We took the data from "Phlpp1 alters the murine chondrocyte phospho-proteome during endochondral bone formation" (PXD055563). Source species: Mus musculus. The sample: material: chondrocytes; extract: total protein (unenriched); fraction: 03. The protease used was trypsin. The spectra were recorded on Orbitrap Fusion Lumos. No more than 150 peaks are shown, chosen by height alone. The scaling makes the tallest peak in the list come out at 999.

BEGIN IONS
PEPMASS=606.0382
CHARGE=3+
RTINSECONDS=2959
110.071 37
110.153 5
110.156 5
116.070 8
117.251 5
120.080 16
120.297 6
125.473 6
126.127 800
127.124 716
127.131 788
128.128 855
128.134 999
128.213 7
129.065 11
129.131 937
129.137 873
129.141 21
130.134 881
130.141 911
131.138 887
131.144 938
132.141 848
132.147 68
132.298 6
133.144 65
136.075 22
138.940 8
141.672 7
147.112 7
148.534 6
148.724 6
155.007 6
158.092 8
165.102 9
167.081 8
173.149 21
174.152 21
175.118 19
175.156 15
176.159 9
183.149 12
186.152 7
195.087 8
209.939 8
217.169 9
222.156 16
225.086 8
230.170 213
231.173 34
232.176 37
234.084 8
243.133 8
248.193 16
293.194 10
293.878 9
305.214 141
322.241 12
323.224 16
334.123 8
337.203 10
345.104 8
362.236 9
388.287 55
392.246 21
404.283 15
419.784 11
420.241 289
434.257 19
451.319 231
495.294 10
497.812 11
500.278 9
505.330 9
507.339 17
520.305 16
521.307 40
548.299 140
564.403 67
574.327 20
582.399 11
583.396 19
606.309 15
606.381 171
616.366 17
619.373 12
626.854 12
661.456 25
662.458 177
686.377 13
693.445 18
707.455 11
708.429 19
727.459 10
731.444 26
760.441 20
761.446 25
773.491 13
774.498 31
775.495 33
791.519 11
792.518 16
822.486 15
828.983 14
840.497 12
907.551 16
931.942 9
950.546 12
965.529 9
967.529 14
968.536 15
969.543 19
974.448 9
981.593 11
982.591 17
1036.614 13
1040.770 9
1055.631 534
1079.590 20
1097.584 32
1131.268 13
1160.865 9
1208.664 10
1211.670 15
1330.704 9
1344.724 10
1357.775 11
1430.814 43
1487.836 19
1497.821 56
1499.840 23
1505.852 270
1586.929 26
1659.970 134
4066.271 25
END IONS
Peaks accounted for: y1 451.319, y2 564.403, y3 693.445, y4 822.486, y5 950.546, y6 1079.590, b3++ 497.812, b5++ 626.854, cleaved tag 305.214, tag reporter 126.127, tag reporter 127.124, tag reporter 127.131, tag reporter 128.128, tag reporter 128.134, tag reporter 129.131, tag reporter 129.137, tag reporter 129.141, tag reporter 130.134, tag reporter 130.141, tag reporter 131.138, tag reporter 131.144, tag reporter 132.141, tag reporter 132.147, tag reporter 133.144
Sequence: [TMTpro]-K[TMTpro]EQEELK[TMTpro] - 90%
Molecular formula: C62[13C]21H141N13[15N]6O24
Monoisotopic mass: 1815.0923 Da
Intensity explained: 76%
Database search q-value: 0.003